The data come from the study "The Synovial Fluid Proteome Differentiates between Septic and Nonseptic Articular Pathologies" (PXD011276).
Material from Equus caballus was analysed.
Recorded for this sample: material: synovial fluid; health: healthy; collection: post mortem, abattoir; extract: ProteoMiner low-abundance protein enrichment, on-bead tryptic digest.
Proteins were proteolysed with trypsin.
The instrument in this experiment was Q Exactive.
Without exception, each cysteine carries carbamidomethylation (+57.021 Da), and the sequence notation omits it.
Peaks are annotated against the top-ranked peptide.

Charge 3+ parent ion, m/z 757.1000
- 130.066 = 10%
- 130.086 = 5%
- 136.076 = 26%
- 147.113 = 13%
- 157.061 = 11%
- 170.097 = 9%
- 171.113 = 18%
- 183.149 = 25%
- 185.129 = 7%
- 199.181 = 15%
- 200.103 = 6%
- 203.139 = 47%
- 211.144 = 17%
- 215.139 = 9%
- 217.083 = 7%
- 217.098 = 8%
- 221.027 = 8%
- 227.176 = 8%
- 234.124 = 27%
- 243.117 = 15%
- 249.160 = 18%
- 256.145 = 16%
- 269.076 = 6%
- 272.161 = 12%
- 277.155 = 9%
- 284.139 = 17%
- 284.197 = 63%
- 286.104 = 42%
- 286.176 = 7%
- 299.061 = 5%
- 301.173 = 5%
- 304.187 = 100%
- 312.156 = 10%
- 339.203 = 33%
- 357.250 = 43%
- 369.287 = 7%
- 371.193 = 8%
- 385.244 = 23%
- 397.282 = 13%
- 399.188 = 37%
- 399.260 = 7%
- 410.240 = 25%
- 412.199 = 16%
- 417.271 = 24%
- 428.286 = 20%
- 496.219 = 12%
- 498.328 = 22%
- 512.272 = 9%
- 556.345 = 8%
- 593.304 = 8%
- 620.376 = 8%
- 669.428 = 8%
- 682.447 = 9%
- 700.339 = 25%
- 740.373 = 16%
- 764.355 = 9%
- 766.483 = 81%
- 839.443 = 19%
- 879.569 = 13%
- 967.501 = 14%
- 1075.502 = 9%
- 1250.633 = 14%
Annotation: 147.113 y1 | 357.250 y3 | 428.286 y4 | 556.345 y5 | 669.428 y6 | 766.483 y7 | 879.569 y8 | 277.155 b2 | 764.355 b7 | 130.086 y1-NH3 | 1075.502 b10-H2O | 249.160 a2 | 272.161 internal-SAL | 339.203 internal-PLQ | 385.244 internal-SLAL | 410.240 internal-PLQA | 620.376 internal-PLQAPL | 136.076 immonium Y
Possible identities:
- IYSNQSALESLALIPLQAPLK (confidence 90%)
Calculated mass: 2268.2729 Da
Explained intensity: 32%
Bonds covered: 9 of 20
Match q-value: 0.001
Source protein: Phospholipid transfer protein (PLTP, F7CR03)
Organism: Equus caballus
Precursor neutral mass: 2268.278 Da